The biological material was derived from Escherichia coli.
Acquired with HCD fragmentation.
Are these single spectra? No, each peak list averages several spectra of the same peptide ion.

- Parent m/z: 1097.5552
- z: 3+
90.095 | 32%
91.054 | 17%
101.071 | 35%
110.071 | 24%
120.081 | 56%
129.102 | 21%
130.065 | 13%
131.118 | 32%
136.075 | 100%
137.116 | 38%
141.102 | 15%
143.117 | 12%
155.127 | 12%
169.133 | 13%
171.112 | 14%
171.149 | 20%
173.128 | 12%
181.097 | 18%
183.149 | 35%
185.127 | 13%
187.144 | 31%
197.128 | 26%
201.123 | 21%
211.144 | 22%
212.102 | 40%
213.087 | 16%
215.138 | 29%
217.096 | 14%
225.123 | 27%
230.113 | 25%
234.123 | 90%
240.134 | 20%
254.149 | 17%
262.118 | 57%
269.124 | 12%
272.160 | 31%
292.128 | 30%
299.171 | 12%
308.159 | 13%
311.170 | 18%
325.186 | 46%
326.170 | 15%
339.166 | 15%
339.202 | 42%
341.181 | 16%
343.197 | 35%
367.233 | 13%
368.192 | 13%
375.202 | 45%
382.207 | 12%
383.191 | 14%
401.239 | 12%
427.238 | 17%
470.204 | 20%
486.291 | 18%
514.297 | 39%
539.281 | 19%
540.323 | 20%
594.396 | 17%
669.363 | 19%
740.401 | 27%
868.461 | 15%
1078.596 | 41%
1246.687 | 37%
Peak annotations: immonium Q = 101.07 | immonium F = 120.08 | immonium Y = 136.08 | y(1)-H2O = 137.12 | y(1) = 155.13 | a(2) = 234.12 | b(2) = 262.12 | int IDP = 326.17 | int PLQ = 339.20 | b(3) = 375.20 | y(4) = 427.24 | int PLQAE = 539.28 | y(5) = 540.32 | y(6) = 669.36 | y(7) = 740.40 | y(8) = 868.46 | y(10) = 1078.60 | y(12) = 1246.69
Top hit: NFIEGDK[Label:13C(6)15N(2)]VNQGDSLYQIDPAPLQAELNSAK[Label:13C(6)15N(2)] (0.90)
Modified residues: a heavy SILAC label on K7 and a heavy SILAC label on K30
Molecular formula: C131[13C]12H224N34[15N]4O50
Theoretical neutral mass: 3289.6437 Da
Residues whose order the peaks leave open: N1-F2, E4-D18, P19-A20, P21-L22, N27-A29